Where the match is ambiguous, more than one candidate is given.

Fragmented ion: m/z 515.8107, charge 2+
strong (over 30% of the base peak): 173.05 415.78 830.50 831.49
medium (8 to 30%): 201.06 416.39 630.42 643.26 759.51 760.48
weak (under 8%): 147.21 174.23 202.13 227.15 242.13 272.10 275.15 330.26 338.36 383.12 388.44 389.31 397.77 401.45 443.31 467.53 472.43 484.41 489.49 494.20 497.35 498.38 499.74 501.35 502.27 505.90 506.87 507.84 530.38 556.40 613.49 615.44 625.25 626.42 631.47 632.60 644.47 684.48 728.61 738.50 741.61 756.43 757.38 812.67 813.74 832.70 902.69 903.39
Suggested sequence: SIAEEIIKK
Match confidence: very high
Alternative assignments: none
Mods: none
Molecular formula: C46H83N11O15
Matched intensity: 81%
Backbone bonds with an ion: 7 of 8
From protein: Elongation factor G (fusA, A0A7V9ZAA2)
Position in protein: 680-688
Organism: Thermaerobacillus caldiproteolyticus
Observed mass: 1029.607 Da
Stretches of unproven order: none
Labelled peaks: [(830.50, "y7"), (831.49, "y7 isotope"), (415.78, "y7 2+"), (173.05, "a2"), (201.06, "b2"), (759.51, "y6"), (630.42, "y5"), (760.48, "y6 isotope"), (643.26, "b6"), (625.25, "b6-H2O"), (506.87, "precursor-H2O 2+"), (501.35, "y4"), (272.10, "b3"), (756.43, "b7"), (472.43, "y8 2+"), (275.15, "y2"), (631.47, "y5 isotope"), (738.50, "b7-H2O"), (530.38, "b5"), (757.38, "b7 isotope"), (626.42, "b6-H2O isotope")]

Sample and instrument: The material is from Thermaerobacillus caldiproteolyticus. Culture supernatant after 12 h at 55°C in casein medium; proteins precipitated with TCA/acetone, denatured in guanidine-HCl, reduced, alkylated, trypsin digested, ZipTip C18 desalted; LC-MS/MS on LTQ Orbitrap Elite. Sample details: strain: 1A02591; material: culture supernatant (secretome); medium: casein medium (0.3% casein, 0.2% yeast extract, artificial seawater, pH 7.5); time: 12 h growth at 55°C; extract: TCA/acetone precipitated proteins, trypsin digest; genome: JAEILW000000000. The peptides result from digestion with trypsin. Acquisition: CID on LTQ Orbitrap Elite. Expect fragment mass errors of up to 0.5 m/z.